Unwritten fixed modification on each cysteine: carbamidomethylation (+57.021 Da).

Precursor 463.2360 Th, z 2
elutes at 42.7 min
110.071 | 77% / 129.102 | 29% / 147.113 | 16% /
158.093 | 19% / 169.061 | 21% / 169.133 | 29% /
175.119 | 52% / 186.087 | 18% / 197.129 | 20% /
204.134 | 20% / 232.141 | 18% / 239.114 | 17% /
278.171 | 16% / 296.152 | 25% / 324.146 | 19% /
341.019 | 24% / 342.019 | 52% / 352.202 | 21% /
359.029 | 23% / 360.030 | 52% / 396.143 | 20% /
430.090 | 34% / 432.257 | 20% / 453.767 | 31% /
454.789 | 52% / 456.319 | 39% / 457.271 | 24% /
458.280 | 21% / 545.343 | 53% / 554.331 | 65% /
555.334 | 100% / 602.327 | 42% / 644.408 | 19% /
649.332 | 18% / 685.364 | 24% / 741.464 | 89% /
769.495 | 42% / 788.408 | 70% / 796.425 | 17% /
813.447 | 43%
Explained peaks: 110.071 = imm. H, 788.408 = y6, 175.119 = y1, 602.327 = y5, 296.152 = a2, 324.146 = b2, 158.093 = y1-NH3, 232.141 = y2
ID: HWQLEGR (prob. 95%)
PTMs: none; Chemical formula: C41H60N14O11; Calculated monoisotopic mass: 924.4566 Da; Precursor mass error: +0.9 ppm; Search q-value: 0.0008; Source protein: Uncharacterized protein Rv0493c (Rv0493c, P9WKU7); Position in protein: 248-254; Protein's organism: Mycobacterium tuberculosis; Residues whose order the peaks leave open: Q3-E5
Likely also present: GQPVLVGTR [z=2] - 186.087 = b2, 432.257 = y4, 545.343 = y5, 644.408 = y6, 741.464 = y7

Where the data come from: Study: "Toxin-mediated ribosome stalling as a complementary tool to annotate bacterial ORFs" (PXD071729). Source species: Mycobacterium tuberculosis H37Rv. Protease: trypsin. The spectra were recorded on Orbitrap Eclipse.